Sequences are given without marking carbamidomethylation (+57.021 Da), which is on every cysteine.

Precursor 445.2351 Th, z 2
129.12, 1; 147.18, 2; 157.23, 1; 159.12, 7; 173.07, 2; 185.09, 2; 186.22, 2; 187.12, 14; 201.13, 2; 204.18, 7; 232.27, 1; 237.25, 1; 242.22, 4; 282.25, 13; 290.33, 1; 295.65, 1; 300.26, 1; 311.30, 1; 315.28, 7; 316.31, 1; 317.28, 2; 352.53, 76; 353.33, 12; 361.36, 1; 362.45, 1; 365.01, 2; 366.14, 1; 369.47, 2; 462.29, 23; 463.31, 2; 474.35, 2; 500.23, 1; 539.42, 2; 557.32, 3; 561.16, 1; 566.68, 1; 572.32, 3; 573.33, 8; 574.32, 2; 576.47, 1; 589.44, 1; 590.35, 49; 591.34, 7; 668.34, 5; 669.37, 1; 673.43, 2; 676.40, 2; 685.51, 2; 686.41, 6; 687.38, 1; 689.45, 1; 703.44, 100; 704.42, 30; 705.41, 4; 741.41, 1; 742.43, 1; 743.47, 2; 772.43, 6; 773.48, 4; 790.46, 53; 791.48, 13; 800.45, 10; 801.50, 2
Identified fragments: 159.12 (a2), 187.12 (b2), 204.18 (y2), 282.25 (b3-H2O), 315.28 (y3-H2O), 352.53 (y6^2), 462.29 (y4), 463.31 (y4 iso1), 557.32 (b5), 572.32 (y5-H2O), 573.33 (y5-NH3), 574.32 (y5-NH3 iso1), 590.35 (y5), 591.34 (y5 iso1), 668.34 (b6-H2O), 703.44 (y6), 704.42 (y6 iso1), 772.43 (y7-H2O), 790.46 (y7), 791.48 (y7 iso1)
Proposed sequence: VSLQEEGK 99%
Chemical formula: C37H64N10O15; Monoisotopic mass: 888.4553 Da; Error: +0.4 ppm; Matched intensity: 82%; Bond coverage: 6 of 7; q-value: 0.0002; Precursor neutral mass: 888.456 Da; Order taken from the database: G7-K8

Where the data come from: Sample details: organism: Bdellovibrio bacteriovorus; material: cells; extract: sucrose gradient top fraction (soluble cytosolic proteins); method: LTQ Orbitrap Velos, CID, 120 min stepped gradient. Enzyme: trypsin. Fragmentation method: CID. The fragment scans are low resolution (about ±0.5 m/z).